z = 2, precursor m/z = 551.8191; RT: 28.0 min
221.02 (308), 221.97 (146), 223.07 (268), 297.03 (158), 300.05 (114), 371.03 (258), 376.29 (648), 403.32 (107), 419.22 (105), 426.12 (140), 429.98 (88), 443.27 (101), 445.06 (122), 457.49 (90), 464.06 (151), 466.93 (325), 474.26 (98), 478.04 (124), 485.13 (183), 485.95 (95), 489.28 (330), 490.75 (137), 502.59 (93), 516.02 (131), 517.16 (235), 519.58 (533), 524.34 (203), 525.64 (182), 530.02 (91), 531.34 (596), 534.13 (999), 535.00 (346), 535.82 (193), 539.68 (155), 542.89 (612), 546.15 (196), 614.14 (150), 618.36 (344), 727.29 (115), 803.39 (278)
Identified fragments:
m/z 376.29: y1 +K[TMT6plex]
m/z 489.28: y2 +L
m/z 618.36: y3 +E
m/z 803.39: y5 +GQ
m/z 466.93: y6++ +E
m/z 300.05: b3 +VAE
m/z 485.13: b5 +GQ
m/z 614.14: b6 +E
m/z 727.29: b7 +L
m/z 542.89: prec-H2O++
Proposed sequence: VAEGQELK[TMT6plex]
Certainty: secure, 99%
Chemical formula: C45[13C]4H84N11[15N]O16; Theoretical neutral mass: 1101.6233 Da; Backbone bonds with an ion: 5 of 7; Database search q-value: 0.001; Observed mass: 1101.624 Da; Order taken from the database: V1-A2, G4-Q5

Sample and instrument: The sample derives from Homo sapiens. The proteins were cleaved with trypsin. These are CID spectra acquired on Orbitrap Fusion Lumos. Fragment masses are of low resolution, good to about 0.5 m/z.